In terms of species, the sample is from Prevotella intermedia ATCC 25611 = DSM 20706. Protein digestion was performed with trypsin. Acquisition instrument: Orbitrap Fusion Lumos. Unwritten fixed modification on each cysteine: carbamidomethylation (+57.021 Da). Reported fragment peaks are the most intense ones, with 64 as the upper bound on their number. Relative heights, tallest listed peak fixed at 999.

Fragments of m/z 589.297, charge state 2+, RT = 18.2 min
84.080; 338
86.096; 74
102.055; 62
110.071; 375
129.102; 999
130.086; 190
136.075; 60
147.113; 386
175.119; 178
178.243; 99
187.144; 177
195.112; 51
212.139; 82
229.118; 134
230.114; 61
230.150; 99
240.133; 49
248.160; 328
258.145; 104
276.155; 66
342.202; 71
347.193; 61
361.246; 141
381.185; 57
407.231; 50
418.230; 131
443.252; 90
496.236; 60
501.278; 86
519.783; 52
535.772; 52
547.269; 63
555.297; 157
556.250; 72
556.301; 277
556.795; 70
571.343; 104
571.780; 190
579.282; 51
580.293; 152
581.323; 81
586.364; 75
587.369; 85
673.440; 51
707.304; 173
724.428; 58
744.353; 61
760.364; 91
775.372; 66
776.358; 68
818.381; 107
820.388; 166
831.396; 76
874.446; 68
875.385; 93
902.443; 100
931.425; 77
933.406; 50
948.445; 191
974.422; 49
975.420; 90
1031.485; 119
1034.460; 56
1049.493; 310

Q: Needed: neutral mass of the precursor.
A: Result 1176.579 Da; calc: (m/z − 1.00728) × 2.

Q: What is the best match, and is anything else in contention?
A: KTQLCEAAEK
Chance of being right: 99%
Not ruled out: none in contention

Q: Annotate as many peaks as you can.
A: imm(K-NH3) (84.080) | imm(L/I) (86.096) | imm(E) (102.055) | y1-H2O (129.102) | y1-NH3 (130.086) | y1 (147.113) | b2-H2O (212.139) | b2 (230.150) | y2-H2O (258.145) | y2 (276.155) | y3 (347.193) | y4 (418.230) | y5 (547.269) | prec-H2O++ (580.293) | y6 (707.304) | b6 (760.364) | y7 (820.388) | b7 (831.396) | a8 (874.446) | b8 (902.443) | y8-NH3 (931.425) | y8 (948.445) | b9 (1031.485) | y9 (1049.493)

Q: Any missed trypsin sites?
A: 1 found, after K1.

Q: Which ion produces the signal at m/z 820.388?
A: At m/z 820.388 the ion is y7, which denotes the last 7 residues (LCEAAEK), charge 1+.

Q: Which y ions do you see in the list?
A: y1, y2, y3, y4, y5, y6, y7, y8 and y9.

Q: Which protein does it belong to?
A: DUF349 domain-containing protein (CTM59_04055, A0A2M8TMY3), residues 236 to 245; it is shared, with other genes numbering 13.